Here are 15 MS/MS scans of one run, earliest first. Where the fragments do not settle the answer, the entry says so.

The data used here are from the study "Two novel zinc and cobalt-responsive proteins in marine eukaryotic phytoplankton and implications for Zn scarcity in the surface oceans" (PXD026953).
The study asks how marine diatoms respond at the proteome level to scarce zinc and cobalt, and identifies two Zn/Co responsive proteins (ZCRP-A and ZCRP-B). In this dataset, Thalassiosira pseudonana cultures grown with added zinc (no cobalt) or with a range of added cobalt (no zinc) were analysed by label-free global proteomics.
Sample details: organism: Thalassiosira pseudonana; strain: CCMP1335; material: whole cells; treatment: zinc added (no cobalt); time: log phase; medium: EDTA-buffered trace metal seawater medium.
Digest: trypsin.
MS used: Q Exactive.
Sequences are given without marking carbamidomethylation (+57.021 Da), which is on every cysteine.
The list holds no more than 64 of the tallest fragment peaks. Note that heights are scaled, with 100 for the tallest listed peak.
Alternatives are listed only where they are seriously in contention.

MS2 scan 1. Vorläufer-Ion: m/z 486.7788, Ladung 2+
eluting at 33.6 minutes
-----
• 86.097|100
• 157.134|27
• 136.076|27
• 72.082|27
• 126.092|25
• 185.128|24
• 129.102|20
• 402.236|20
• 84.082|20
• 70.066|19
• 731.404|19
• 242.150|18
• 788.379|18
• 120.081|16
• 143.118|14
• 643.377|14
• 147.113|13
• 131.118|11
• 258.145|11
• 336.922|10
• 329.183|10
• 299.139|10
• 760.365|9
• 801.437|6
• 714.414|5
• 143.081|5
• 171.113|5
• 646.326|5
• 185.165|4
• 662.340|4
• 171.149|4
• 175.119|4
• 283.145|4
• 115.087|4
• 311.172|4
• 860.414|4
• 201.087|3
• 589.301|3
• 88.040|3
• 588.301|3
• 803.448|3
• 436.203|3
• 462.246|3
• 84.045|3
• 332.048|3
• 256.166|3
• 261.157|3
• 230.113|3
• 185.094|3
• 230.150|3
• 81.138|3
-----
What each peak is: no ion series assigned
Rank 1: no reliable match
Observed mass: 971.543 Da

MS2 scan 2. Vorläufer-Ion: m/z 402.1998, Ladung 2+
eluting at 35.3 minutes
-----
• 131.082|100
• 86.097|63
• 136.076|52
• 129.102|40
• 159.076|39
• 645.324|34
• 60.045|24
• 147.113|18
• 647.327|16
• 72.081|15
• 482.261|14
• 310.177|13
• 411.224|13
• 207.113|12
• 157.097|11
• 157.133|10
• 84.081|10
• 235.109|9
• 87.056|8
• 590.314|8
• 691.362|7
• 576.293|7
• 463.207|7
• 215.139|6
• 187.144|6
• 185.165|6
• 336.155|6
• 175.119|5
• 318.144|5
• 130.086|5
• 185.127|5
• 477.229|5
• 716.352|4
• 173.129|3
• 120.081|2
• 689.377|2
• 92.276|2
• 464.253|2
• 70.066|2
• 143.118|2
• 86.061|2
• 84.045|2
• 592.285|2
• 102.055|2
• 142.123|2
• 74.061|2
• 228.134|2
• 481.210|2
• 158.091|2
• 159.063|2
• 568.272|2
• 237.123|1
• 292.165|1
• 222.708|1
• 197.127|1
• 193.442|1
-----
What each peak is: 60.045 -> a1, 74.061 -> T immonium, 84.081 -> K-17 immonium, 129.102 -> y1-18, 130.086 -> y1-17, 131.082 -> a2, 136.076 -> Y immonium, 147.113 -> y1, 159.076 -> b2, 207.113 -> AY-28 internal, 235.109 -> AY internal, 292.165 -> y2-18, 310.177 -> y2, 318.144 -> YAT-18 internal, 336.155 -> YAT internal, 411.224 -> y3, 464.253 -> y4-18, 482.261 -> y4, 645.324 -> y5
Rank 1: SAYATYK
P(correct): 0.98
Could also be: none found
Modifications: none; Intensity explained: 64%; Observed mass: 802.385 Da; Order taken from the database: S1-A2

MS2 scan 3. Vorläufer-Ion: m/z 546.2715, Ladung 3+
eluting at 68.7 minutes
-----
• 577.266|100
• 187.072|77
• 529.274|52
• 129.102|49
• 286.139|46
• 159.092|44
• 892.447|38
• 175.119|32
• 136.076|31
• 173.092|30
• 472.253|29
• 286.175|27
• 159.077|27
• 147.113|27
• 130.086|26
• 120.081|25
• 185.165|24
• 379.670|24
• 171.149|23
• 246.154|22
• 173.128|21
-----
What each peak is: no ion series assigned
Rank 1: no reliable match
Observed mass: 1635.793 Da

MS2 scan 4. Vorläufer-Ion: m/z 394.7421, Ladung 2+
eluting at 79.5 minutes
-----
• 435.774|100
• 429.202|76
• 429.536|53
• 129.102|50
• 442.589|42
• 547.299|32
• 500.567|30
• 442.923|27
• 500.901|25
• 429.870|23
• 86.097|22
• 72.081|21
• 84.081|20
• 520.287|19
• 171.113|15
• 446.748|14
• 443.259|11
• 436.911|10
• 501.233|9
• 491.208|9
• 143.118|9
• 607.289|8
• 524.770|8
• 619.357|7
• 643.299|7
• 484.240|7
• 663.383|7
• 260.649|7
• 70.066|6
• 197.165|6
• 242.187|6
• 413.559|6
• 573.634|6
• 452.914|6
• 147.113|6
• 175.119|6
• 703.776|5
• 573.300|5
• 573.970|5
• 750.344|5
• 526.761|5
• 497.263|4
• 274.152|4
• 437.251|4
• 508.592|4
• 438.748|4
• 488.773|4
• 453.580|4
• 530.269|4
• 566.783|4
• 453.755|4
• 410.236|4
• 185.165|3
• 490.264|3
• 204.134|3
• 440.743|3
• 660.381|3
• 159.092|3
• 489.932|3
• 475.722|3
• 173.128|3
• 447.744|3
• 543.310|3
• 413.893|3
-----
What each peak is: no ion series assigned
Rank 1: not identified
Observed mass: 787.470 Da

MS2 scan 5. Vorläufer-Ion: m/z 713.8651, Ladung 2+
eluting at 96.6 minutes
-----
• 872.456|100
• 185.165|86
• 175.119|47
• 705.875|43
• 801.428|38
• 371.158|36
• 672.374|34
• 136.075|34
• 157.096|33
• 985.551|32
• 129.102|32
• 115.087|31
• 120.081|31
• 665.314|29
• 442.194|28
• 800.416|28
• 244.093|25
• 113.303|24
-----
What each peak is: no ion series assigned
Rank 1: no peptide assigned
Observed mass: 1425.716 Da

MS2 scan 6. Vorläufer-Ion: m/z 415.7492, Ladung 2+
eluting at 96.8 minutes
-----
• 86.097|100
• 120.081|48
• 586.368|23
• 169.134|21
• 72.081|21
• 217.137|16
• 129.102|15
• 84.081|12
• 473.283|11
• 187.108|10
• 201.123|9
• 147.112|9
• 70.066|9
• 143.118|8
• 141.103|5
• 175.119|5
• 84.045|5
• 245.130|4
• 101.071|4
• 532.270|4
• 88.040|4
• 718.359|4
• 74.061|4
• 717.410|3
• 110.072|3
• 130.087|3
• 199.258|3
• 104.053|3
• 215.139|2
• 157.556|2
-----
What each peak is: 84.045 -> Q-17 immonium, 86.097 -> L/I immonium, 101.071 -> Q immonium, 104.053 -> M immonium, 175.119 -> y1, 217.137 -> a2, 245.130 -> b2, 473.283 -> y4, 586.368 -> y5, 717.410 -> y6
Rank 1: LMIGLQR
P(correct): 0.70
Could also be: none of these - 0.30
Observed mass: 829.484 Da

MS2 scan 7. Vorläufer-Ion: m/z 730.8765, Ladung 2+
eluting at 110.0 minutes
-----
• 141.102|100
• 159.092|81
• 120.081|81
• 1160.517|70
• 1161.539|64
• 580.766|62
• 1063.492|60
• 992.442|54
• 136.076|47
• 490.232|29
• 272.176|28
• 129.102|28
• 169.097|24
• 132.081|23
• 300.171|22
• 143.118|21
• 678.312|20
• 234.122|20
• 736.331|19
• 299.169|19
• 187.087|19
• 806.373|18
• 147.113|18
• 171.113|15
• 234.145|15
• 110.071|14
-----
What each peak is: 129.102 -> y1-18, 143.118 -> a2, 147.113 -> y1, 171.113 -> b2, 490.232 -> y4, 678.312 -> y6, 1063.492 -> y10
Rank 1: GLGGLASQVSTPMDK
P(correct): 0.85
Could also be: none of these - 0.15
Modifications: none; Intensity explained: 20%; Observed mass: 1459.738 Da; Order taken from the database: G1-L2, G3-L5, A6-V9, S10-T11, P12-D14

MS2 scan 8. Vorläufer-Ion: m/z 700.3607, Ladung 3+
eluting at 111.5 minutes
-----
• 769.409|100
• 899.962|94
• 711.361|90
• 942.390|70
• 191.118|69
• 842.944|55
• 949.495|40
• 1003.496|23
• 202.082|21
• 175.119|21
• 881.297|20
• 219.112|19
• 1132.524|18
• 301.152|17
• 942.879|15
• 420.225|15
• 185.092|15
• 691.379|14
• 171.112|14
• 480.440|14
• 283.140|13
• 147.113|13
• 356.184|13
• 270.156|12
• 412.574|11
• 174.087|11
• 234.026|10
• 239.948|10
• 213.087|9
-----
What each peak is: 174.087 -> a2, 175.119 -> y1, 185.092 -> PS internal, 202.082 -> b2, 283.140 -> b3-18, 301.152 -> b3, 769.409 -> y14^2, 842.944 -> y15^2, 899.962 -> y16^2, 949.495 -> y17^2
Rank 1: NSVNFPSASLPNRPENSIR
P(correct): 0.90
Could also be: none found
Modifications: none; Intensity explained: 46%; Observed mass: 2098.060 Da; Order taken from the database: N1-S2, P6-I18

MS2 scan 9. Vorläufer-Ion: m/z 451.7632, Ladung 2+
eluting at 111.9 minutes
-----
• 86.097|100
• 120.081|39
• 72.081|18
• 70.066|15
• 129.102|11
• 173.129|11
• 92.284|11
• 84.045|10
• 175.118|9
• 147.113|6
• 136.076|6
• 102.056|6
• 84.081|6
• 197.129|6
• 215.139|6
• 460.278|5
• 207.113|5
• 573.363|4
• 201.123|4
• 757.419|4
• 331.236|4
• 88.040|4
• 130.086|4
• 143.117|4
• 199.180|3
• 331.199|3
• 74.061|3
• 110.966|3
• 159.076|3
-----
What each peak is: no ion series assigned
Rank 1: unknown
Observed mass: 901.512 Da

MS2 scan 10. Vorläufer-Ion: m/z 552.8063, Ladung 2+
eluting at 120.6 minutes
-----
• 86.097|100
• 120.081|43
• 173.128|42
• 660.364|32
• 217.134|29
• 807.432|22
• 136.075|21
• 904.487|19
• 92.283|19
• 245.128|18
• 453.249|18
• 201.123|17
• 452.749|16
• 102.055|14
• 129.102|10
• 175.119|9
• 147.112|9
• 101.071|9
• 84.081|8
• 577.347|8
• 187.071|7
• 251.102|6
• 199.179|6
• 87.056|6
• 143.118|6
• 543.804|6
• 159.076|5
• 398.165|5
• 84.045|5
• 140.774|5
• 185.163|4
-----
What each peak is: no ion series assigned
Rank 1: unknown
Observed mass: 1103.598 Da

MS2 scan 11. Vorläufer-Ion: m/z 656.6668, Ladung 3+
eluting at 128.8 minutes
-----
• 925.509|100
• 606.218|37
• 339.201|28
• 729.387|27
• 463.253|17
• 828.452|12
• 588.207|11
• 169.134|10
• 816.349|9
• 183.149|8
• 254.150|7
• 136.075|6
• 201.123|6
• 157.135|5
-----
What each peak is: 254.150 -> PVG internal, 339.201 -> PIQ internal, 463.253 -> y9^2, 588.207 -> b6-18, 606.218 -> b6, 729.387 -> y7, 816.349 -> b8, 828.452 -> y8, 925.509 -> y9
Rank 1: CTDTGAPIQVPVGPETLGR
P(correct): 0.90
Could also be: none found
Modifications: only the fixed ones; Intensity explained: 88%; Observed mass: 1966.979 Da; Order taken from the database: C1-A6, P7-I8, Q9-V10, G13-R19

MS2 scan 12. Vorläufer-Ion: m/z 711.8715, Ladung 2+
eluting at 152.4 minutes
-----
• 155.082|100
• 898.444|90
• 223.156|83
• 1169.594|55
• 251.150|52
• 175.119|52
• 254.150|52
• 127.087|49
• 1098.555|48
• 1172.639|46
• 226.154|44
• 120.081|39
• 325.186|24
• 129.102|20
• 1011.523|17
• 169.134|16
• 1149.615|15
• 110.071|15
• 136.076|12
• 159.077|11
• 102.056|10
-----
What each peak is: no ion series assigned
Rank 1: no reliable match
Observed mass: 1421.728 Da

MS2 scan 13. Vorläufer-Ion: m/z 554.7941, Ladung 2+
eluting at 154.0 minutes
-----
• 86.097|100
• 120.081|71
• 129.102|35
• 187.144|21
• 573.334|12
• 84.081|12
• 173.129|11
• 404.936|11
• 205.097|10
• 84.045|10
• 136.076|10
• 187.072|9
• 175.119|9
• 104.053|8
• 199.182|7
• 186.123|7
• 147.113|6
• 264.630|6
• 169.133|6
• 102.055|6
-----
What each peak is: no ion series assigned
Rank 1: unassigned
Observed mass: 1107.574 Da

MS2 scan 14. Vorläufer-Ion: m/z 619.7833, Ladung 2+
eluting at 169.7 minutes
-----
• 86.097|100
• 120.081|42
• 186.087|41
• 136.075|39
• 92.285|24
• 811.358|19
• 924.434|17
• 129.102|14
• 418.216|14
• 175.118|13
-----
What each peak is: 86.097 -> L/I immonium, 120.081 -> F immonium, 175.118 -> y1, 186.087 -> b2, 418.216 -> y3, 811.358 -> y6, 924.434 -> y7
Rank 1: ANELDFMGWR
P(correct): 0.95
Could also be: none found
Modifications: none; Intensity explained: 76%; Observed mass: 1237.552 Da; Order taken from the database: A1-N2, D5-M7, G8-W9

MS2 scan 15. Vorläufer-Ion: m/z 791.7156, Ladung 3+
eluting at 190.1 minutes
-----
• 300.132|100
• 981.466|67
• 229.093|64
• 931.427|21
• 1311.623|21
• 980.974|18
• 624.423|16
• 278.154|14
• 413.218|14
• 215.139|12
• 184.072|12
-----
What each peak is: 229.093 -> b2, 278.154 -> y2, 300.132 -> b3, 413.218 -> b4, 931.427 -> y17^2, 980.974 -> y18^2
Rank 1: NNAIVGNIGHFDNEIDMAGLMK
P(correct): 0.60
Could also be: none of these - 0.40
Observed mass: 2372.125 Da